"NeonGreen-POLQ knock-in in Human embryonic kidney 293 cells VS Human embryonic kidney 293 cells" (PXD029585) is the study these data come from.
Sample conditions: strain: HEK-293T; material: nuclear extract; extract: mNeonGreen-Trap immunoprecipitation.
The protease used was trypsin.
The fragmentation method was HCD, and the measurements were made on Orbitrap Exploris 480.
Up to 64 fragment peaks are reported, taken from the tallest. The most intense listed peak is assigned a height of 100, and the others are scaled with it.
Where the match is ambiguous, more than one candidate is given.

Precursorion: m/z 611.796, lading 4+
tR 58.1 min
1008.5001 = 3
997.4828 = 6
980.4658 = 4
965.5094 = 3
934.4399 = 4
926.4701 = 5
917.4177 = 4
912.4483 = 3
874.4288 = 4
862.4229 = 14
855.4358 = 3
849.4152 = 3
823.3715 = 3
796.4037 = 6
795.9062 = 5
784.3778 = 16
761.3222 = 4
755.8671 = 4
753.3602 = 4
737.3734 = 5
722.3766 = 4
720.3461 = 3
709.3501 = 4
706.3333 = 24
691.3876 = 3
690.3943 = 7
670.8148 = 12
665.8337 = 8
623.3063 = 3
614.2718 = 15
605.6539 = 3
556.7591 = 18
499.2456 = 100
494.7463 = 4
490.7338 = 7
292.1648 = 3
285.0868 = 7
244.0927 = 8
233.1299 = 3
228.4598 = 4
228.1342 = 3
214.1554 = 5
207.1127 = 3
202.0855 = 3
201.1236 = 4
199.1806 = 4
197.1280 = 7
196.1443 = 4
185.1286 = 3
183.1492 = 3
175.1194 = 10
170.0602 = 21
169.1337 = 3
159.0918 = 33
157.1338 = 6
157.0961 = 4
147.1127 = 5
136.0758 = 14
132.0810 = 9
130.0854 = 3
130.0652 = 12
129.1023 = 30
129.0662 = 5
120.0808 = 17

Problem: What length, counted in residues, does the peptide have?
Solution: It contains 20 residues.

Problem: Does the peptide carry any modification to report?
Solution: No modifications to list.

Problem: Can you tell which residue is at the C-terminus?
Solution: R = arginine.

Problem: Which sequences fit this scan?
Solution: WDQYKGVGVALDDPYENYRR (secure, 99%)

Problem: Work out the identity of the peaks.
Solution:
* 175.1194 = y1
* 737.3734 = y5
* 997.4828 = y7
* 499.2456 = y7 2+
* 556.7591 = y8 2+
* 614.2718 = y9 2+
* 670.8148 = y10 2+
* 706.3333 = y11 2+
* 755.8671 = y12 2+
* 784.3778 = y13 2+
* 862.4229 = y15 2+
* 926.4701 = y16 2+
* 753.3602 = y19 3+
* 934.4399 = b8
* 720.3461 = y5-NH3
* 980.4658 = y7-NH3
* 490.7338 = y7-NH3 2+
* 761.3222 = b6-NH3
* 917.4177 = b8-NH3
* 129.1023 = internal GV-CO
* 157.0961 = internal GV
* 157.1338 = internal AL-CO
* 185.1286 = internal AL
* 228.1342 = internal GVA
* 244.0927 = internal DQ
* 292.1648 = internal YK
* 823.3715 = internal PYENYR
* 136.0758 = immonium Y
* 159.0918 = immonium W

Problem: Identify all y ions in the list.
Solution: y1, y5, y7, y8, y9, y10, y11, y12, y13, y15, y16 and y19.

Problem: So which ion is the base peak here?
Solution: Assignment for m/z 499.2456: y7 2+, i.e. the last 7 residues (PYENYRR), charge 2+.

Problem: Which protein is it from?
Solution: Calcium homeostasis endoplasmic reticulum protein (CHERP, Q8IWX8), residues 880 to 899.

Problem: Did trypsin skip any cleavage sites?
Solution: Yes: after K5 and R19 (2 in all).